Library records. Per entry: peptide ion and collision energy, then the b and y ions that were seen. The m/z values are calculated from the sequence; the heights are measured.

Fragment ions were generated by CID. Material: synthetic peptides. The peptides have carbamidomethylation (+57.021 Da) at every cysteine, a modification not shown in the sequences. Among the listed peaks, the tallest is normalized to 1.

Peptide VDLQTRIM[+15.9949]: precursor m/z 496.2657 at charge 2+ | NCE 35
166.0532,0.138 [y1+]
215.1026,0.172 [b2+]
279.1373,0.333 [y2+]
328.1867,0.218 [b3+]
332.6760,0.011 [y5++]
357.2007,0.057 [b6++]
389.2180,0.644 [y6++]
413.7427,0.046 [b7++]
435.2384,0.287 [y3+]
446.7315,0.057 [y7++]
456.2453,0.253 [b4+]
536.2861,1.000 [y4+]
557.2930,0.103 [b5+]
664.3447,0.540 [y5+]
713.3940,0.402 [b6+]
777.4287,0.310 [y6+]
826.4781,0.368 [b7+]
892.4557,0.080 [y7+]

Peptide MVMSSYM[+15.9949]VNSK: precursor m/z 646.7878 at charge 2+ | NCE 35
231.1162,0.250 [b2+]
234.1448,0.050 [y2+]
348.1878,0.120 [y3+]
362.1566,0.130 [b3+]
447.2562,0.110 [y4+]
449.1887,0.070 [b4+]
531.7333,0.780 [y9++]
536.2207,0.050 [b5+]
581.2676,0.070 [y10++]
594.2916,0.120 [y5+]
699.2841,0.040 [b6+]
757.3549,0.300 [y6+]
844.3869,0.330 [y7+]
846.3195,0.080 [b7+]
931.4189,0.770 [y8+]
945.3879,0.130 [b8+]
1059.4308,0.080 [b9+]
1062.4595,1.000 [y9+]
1146.4628,0.050 [b10+]
1161.5278,0.040 [y10+]

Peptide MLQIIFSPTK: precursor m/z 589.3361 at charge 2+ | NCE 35
245.1318,0.120 [b2+]
248.1605,0.020 [y2+]
345.2133,0.220 [y3+]
346.7025,0.030 [y6++]
373.1904,0.350 [b3+]
432.2453,1.000 [y4+]
467.2738,0.230 [y8++]
486.2745,0.370 [b4+]
523.8159,0.040 [y9++]
579.3137,0.670 [y5+]
599.3585,0.190 [b5+]
692.3978,0.560 [y6+]
746.4269,0.710 [b6+]
805.4818,0.570 [y7+]
833.4590,0.190 [b7+]
933.5404,0.500 [y8+]
1031.5594,0.070 [b9+]
1046.6245,0.040 [y9+]

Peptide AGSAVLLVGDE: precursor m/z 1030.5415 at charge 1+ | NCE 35
386.2034,0.030 [b5+]
419.1772,0.030 [y4+]
499.2875,0.140 [b6+]
532.2613,0.100 [y5+]
612.3715,0.530 [b7+]
645.3454,0.170 [y6+]
711.4399,1.000 [b8+]
744.4138,0.040 [y7+]
768.4614,0.260 [b9+]
883.4883,0.390 [b10+]
959.5044,0.010 [y10+]

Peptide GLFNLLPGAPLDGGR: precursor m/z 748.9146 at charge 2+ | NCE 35
289.1619,0.010 [y3+]
404.1888,0.020 [y4+]
476.7642,0.030 [y10++]
545.3082,0.060 [b5+]
590.3276,0.010 [y12++]
614.3256,0.240 [y6+]
658.3923,0.250 [b6+]
663.8619,0.080 [y13++]
685.3628,0.030 [y7+]
720.4039,0.050 [y14++]
742.3842,0.010 [y8+]
839.4370,1.000 [y9+]
883.5036,0.090 [b9+]
952.5211,0.150 [y10+]
1065.6051,0.010 [y11+]
1093.6405,0.020 [b11+]
1179.6481,0.010 [y12+]
1208.6674,0.010 [b12+]

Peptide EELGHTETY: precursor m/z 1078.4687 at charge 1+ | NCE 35
566.2569,0.494 [b5+]
650.2780,0.329 [y5+]
667.3046,0.506 [b6+]
707.2995,0.353 [y6+]
796.3472,0.941 [b7+]
820.3835,0.753 [y7+]
897.3948,1.000 [b8+]
949.4261,0.071 [y8+]

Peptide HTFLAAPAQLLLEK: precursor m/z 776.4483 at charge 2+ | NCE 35
239.1139,0.148 [b2+]
386.1823,0.074 [b3+]
389.2395,0.037 [y3+]
499.2664,0.222 [b4+]
502.3235,0.037 [y4+]
525.7902,0.037 [b10++]
570.3035,0.296 [b5+]
641.3406,0.481 [b6+]
911.5560,1.000 [y8+]
982.5931,0.629 [y9+]
1050.5731,0.037 [b10+]
1053.6302,0.667 [y10+]
1163.6571,0.074 [b11+]
1166.7144,0.296 [y11+]
1276.7412,0.074 [b12+]
1313.7827,0.741 [y12+]
1405.7838,0.074 [b13+]
1414.8304,0.074 [y13+]

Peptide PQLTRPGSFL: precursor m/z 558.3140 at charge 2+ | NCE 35
226.1186,0.410 [b2+]
279.1703,0.040 [y2+]
339.2027,0.140 [b3+]
389.2163,0.030 [y7++]
419.2325,0.060 [b8++]
423.2238,0.010 [y4+]
440.2504,0.030 [b4+]
445.7584,0.100 [y8++]
492.7667,0.330 [b9++]
509.7876,0.040 [y9++]
520.2766,0.370 [y5+]
596.3515,0.400 [b5+]
676.3777,0.120 [y6+]
750.4257,0.020 [b7+]
777.4254,0.490 [y7+]
837.4577,0.050 [b8+]
890.5094,1.000 [y8+]
984.5261,0.030 [b9+]
1018.5680,0.110 [y9+]

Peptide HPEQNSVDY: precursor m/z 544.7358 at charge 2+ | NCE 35
182.0812,0.210 [y1+]
235.1190,0.020 [b2+]
297.1081,0.720 [y2+]
347.1512,0.020 [b6++]
396.1765,0.100 [y3+]
454.1989,0.240 [b8++]
483.2086,0.030 [y4+]
492.2201,0.030 [b4+]
597.2515,0.020 [y5+]
606.2631,0.040 [b5+]
693.2951,0.120 [b6+]
792.3635,1.000 [b7+]
854.3527,0.010 [y7+]
907.3904,0.620 [b8+]

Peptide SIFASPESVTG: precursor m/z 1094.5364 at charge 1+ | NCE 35
419.2289,0.016 [b4+]
506.2609,0.049 [b5+]
589.2828,0.918 [y6+]
676.3148,0.279 [y7+]
732.3563,0.115 [b7+]
747.3519,0.066 [y8+]
819.3883,0.148 [b8+]
894.4203,0.262 [y9+]
918.4567,1.000 [b9+]
1019.5044,0.590 [b10+]